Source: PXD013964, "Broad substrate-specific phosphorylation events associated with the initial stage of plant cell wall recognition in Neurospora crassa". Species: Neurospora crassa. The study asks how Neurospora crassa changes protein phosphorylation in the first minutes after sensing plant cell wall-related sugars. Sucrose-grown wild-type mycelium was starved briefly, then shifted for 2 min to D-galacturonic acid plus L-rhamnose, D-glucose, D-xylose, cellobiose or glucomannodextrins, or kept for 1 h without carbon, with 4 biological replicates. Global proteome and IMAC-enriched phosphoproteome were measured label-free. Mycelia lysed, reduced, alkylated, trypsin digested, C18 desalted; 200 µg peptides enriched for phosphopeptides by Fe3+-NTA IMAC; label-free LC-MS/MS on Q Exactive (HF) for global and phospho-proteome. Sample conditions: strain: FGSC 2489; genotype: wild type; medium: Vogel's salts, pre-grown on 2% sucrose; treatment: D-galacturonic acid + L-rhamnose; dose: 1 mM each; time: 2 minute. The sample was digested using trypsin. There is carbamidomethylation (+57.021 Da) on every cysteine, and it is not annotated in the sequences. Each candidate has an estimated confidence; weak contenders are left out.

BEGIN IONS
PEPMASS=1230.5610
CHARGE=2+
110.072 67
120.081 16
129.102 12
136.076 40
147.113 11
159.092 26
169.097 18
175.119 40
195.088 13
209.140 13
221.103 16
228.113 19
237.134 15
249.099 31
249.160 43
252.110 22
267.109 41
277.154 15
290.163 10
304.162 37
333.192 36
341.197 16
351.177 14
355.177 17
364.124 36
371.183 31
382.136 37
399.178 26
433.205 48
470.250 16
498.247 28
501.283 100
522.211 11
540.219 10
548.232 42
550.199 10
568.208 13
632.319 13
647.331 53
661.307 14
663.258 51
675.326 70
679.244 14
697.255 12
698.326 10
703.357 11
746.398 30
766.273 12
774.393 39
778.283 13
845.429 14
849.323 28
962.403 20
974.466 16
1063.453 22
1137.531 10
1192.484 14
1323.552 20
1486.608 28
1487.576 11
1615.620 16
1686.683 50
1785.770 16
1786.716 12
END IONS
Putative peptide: EHDWESINAYQAELAAMPAWK 0.99
Modifications: none; Molecular formula: C111H158N28O34S; Calculated mass: 2459.1216 Da; Matched intensity: 36%; Bonds covered: 10 of 20; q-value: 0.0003; Source protein: Amino acid permease NAAP1 (pmg, Q1K4N1); Protein positions: 608-628; Protein's organism: Neurospora crassa; Order not shown by the fragments: E1-H2, S6-L14, P18-A19
Matched peaks: y4 (501.283) | immonium H (110.072) | b2 (267.109) | immonium Y (136.076) | y7 (774.393) | b3 (382.136) | y2 (333.192) | b3-18 (364.124) | b2-18 (249.099) | immonium W (159.092) | int(PAW) (355.177) | b5-18 (679.244) | b4 (568.208) | y5 (632.319) | y1-18 (129.102) | b5 (697.255) | b6-18 (766.273) | y6 (703.357) | y1 (147.113) | a4 (540.219) | b4-18 (550.199)